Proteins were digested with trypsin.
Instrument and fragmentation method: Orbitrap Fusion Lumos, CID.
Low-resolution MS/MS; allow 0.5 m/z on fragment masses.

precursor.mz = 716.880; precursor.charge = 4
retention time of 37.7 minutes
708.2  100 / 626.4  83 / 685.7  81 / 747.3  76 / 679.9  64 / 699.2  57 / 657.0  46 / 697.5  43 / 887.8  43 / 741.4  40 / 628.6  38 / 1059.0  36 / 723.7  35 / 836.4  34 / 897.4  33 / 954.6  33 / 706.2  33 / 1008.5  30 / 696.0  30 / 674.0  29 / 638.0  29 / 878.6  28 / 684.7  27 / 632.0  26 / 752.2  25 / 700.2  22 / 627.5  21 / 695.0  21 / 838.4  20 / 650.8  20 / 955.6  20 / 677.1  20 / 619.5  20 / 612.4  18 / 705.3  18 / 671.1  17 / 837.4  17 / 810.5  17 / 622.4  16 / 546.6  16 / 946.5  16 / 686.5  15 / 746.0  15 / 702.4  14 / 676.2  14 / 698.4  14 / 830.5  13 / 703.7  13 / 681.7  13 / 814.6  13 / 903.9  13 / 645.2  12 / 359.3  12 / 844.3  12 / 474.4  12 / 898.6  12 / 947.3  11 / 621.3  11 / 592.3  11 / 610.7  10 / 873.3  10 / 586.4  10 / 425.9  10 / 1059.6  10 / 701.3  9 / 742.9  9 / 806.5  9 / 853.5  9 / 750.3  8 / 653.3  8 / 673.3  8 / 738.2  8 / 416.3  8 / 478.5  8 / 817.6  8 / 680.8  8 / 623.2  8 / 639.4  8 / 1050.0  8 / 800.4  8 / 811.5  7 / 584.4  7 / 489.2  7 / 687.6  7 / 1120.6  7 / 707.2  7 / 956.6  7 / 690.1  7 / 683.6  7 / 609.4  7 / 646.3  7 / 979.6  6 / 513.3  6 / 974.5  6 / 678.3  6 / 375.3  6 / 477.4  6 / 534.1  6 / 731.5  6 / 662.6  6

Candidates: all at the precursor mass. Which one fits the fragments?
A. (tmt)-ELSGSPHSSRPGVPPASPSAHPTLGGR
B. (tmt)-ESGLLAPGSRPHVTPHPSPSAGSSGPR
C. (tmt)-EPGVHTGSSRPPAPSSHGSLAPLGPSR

C fits best.

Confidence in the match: firm
Identified fragments:
mz,ion
359.3,y3 or b1
375.3,b5++
416.3,y4
425.9,b6++
513.3,b3
546.6,y11++
609.4,y6-NH3
612.4,b4
619.5,b10++
626.4,y6
627.5,y6 13C
657.0,b18+++
685.7,b19+++
697.5,y7
698.4,y7 13C
706.2,y22+++
723.7,b20+++
731.5,b5-H2O
747.3,b21+++
752.2,b13++
800.4,b14++
810.5,y8
811.5,y8 13C
814.6,y17++
836.4,y26+++ or b24+++
844.3,b15++
887.8,b16++
897.4,y9
898.6,y9 13C
954.6,y10
955.6,y10 13C
979.6,y20++
1059.0,y22++